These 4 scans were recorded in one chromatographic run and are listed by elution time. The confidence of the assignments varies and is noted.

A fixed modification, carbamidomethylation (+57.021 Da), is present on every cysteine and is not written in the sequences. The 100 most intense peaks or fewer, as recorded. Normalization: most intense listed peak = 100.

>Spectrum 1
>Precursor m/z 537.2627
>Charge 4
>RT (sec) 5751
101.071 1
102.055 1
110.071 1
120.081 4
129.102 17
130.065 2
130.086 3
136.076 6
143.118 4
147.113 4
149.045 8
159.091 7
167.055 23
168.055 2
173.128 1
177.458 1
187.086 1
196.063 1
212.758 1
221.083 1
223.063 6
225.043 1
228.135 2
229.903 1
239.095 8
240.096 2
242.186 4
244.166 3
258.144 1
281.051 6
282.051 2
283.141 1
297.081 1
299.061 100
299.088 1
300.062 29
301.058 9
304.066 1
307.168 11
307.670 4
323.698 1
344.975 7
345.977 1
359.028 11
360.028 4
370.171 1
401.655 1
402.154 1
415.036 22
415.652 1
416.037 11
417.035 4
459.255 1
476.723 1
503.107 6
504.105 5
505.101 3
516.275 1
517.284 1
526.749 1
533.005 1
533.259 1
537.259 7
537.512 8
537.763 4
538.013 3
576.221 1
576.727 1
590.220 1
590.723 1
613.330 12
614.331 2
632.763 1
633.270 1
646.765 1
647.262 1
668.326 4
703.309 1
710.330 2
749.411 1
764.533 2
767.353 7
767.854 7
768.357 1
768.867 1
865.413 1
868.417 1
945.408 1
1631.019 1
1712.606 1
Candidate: KKSGDPSAGPDAGLSPGSQGDSK selected as M+3
Match confidence: possible
Runners-up: AHVFECNLESSVESIISPK - unlikely
The fragments do not clearly separate these candidates.
Fragment matches (best match):
m/z 101.071: imm(Q)
m/z 129.102: b2(2+)
m/z 130.086: y1-NH3
m/z 147.113: y1
m/z 307.168: b6(2+)
m/z 307.670: b6(2+)+i
m/z 516.275: b5
m/z 613.330: b6
m/z 614.331: b6+i

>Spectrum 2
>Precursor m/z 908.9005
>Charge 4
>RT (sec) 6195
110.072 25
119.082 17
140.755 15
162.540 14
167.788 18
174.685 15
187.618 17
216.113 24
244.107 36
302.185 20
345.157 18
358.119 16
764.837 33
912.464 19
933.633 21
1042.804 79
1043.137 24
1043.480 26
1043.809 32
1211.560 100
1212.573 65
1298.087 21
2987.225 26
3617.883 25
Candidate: GWTCPTPDSTREDLTYCEHLPDSPEDIPWR selected as M+2
Match confidence: possible
Fragment matches:
m/z 110.072: imm(H)
m/z 216.113: a2
m/z 244.107: b2
m/z 345.157: b3
m/z 912.464: y7
m/z 1042.804: y26(3+)
m/z 1043.137: y26(3+)+i
m/z 1043.480: y26(3+)+2i
m/z 1043.809: y26(3+)+3i
m/z 1211.560: y10
m/z 1212.573: y10+i

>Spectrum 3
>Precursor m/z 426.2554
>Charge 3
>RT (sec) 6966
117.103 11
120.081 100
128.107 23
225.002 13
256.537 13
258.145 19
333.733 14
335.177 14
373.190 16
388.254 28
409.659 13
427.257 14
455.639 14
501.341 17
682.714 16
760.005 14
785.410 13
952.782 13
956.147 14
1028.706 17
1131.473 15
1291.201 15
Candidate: LVCLAAFILQK selected as M+1
Match confidence: probable
Fragment matches:
m/z 120.081: imm(F)
m/z 258.145: y2-NH3
m/z 373.190: b3
m/z 388.254: y3
m/z 501.341: y4

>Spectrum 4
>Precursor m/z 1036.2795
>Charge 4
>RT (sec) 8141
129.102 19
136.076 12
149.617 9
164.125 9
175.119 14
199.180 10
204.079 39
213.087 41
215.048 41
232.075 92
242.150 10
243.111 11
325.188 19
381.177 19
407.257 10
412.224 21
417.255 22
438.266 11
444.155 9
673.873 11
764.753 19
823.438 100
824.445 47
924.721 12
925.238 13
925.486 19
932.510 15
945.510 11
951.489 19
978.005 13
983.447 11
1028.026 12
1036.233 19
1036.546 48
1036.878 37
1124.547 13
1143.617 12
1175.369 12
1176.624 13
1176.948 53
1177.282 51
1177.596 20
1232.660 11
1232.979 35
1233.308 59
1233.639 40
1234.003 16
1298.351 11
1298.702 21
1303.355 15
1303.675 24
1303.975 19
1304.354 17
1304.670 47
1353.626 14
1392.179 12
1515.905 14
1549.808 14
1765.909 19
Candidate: ACPDPAPVQLIVQFLEQASKPSVNEQNQVQPPPDNKR selected as M+3
Match confidence: possible
Fragment matches:
m/z 175.119: y1
m/z 204.079: a2
m/z 232.075: b2
m/z 325.188: int(PVQ)
m/z 381.177: int(PDPA)
m/z 412.224: y7(2+)
m/z 417.255: y3
m/z 444.155: b4
m/z 823.438: y7
m/z 824.445: y7+i
m/z 951.489: y8
m/z 1176.624: y31(3+)
m/z 1176.948: y31(3+)+i
m/z 1177.282: y31(3+)+2i
m/z 1232.660: y33(3+)
m/z 1303.355: y35(3+)

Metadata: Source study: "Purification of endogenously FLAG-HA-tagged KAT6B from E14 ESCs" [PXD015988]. Species of origin: Mus musculus. Nuclear extract, anti-FLAG bead pull-down, 3xFLAG peptide elution, SDS-PAGE, in-gel trypsin digestion, StageTip cleanup; nanoLC on 50 cm EASY-Spray column, Orbitrap Fusion Lumos DDA with HCD and ion trap MS2. Experimental condition: strain: E14 embryonic stem cells; material: nuclear extract; genotype: endogenous N-terminal FLAG-HA-tagged Kat6b; treatment: FLAG affinity purification, bait KAT6B; extract: anti-FLAG pull-down eluate, in-gel trypsin digest. Digestion enzyme: trypsin. The instrument was Orbitrap Fusion Lumos, and the fragmentation method was HCD.